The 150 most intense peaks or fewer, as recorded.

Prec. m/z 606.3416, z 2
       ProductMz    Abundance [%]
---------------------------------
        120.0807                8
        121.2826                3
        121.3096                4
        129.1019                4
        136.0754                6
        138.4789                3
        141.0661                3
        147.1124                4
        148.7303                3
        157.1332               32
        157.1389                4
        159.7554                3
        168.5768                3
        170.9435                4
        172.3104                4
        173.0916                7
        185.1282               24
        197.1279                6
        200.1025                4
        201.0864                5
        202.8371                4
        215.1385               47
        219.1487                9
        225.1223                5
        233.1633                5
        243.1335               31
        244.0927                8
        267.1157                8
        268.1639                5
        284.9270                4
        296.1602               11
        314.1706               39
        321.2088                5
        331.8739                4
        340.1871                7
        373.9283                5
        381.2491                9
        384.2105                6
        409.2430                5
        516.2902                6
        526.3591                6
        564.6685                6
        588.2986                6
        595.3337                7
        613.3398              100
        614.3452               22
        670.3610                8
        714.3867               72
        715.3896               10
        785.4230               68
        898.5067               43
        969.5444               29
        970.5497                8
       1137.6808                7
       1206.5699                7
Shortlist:
* ELALATPGAGVGR 99%
Mass error: +1.4 ppm
Matched intensity: 75%
Bond coverage: 6 of 12
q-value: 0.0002
Taxon: Candidatus Thiodictyon
Precursor neutral mass: 1210.669 Da
Annotated peaks: internal-LA-CO at 157.1332 | internal-AT at 173.0916 | internal-LA at 185.1282 | a2 at 215.1385 | b2-H2O at 225.1223 | b2 at 243.1335 | b3-H2O at 296.1602 | b3 at 314.1706 | y9-H2O²⁺ at 384.2105 | b4-H2O at 409.2430 | y6 at 516.2902 | y7 at 613.3398 | y7 13C at 614.3452 | y8 at 714.3867 | y8 13C at 715.3896 | y9 at 785.4230 | y10 at 898.5067 | y11 at 969.5444 | y11 13C at 970.5497

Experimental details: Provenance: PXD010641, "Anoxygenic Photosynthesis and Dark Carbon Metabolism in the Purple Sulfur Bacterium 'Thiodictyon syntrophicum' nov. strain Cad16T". Source species: Candidatus Thiodictyon syntrophicum str. Cad16. Cell pellets lysed in sodium deoxycholate, sonicated, digested with iST kit; nanoLC C18 column, Q Exactive DDA, label-free quantification with MaxQuant. Experimental condition: strain: Cad16T; genome: GCA_002813775.1; material: cells from in situ dialysis bag culture; medium: autotrophic Pfennig's medium II; setting: Lake Cadagno chemocline, in situ. The proteins underwent trypsin digestion. MS2 spectra: HCD, acquired on Q Exactive.